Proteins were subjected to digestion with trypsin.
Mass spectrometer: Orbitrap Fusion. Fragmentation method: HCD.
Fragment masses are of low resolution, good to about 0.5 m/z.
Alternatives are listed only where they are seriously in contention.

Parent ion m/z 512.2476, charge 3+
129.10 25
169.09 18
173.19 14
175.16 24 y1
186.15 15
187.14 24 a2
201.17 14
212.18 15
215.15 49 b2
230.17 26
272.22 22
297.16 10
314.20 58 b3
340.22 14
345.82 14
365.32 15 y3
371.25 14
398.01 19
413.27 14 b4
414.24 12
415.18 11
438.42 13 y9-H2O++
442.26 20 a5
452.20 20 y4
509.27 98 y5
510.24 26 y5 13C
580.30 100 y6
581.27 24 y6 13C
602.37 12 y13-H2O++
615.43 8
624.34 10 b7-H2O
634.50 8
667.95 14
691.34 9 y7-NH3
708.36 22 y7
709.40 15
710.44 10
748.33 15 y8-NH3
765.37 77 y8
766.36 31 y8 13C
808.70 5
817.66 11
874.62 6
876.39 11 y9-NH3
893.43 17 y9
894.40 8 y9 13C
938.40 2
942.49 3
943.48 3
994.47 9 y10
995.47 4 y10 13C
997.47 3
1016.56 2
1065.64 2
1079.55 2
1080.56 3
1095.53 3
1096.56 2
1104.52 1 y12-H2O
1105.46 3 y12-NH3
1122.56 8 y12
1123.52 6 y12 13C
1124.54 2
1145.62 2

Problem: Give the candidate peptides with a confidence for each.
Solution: VDVVGATQGQAGSCSR
Confidence in the match: 99%
Alternatives: nothing close

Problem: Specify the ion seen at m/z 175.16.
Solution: Ion y1 is the peak at m/z 175.16: the last residue (R), charge 1+.